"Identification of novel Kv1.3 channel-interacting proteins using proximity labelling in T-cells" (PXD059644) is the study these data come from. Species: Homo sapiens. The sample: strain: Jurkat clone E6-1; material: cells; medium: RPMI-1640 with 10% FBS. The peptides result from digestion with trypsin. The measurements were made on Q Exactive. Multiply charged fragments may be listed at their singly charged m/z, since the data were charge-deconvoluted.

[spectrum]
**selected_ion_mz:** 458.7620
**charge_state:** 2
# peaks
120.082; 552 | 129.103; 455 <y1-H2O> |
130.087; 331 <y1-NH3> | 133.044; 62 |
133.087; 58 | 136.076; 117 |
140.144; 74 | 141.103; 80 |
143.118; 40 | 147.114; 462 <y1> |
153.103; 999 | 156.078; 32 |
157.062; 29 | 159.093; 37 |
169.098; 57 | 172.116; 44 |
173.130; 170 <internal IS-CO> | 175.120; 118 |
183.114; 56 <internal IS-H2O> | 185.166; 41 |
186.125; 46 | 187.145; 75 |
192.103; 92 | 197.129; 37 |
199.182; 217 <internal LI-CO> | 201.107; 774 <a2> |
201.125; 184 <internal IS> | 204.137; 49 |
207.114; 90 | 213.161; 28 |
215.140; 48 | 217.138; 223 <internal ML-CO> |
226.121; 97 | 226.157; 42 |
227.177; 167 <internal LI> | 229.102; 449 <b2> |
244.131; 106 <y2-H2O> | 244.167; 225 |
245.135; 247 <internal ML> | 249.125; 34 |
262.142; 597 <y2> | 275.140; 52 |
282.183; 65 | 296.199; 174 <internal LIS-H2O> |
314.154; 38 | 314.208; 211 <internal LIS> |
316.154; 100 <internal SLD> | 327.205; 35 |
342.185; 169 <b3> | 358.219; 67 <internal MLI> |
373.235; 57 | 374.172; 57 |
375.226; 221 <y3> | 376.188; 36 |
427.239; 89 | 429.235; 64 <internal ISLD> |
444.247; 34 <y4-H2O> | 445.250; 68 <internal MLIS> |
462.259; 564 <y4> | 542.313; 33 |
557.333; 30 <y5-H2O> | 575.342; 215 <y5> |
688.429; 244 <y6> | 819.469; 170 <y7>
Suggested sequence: PMLISLDK
Conf.: 99%
Not ruled out: -
Molecular formula: C41H73N9O12S | Mass error: -0.5 ppm | Bonds covered: 7 of 7 | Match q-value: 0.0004 | Protein: Cation-independent mannose-6-phosphate receptor (IGF2R, P11717) | Location: 1624-1631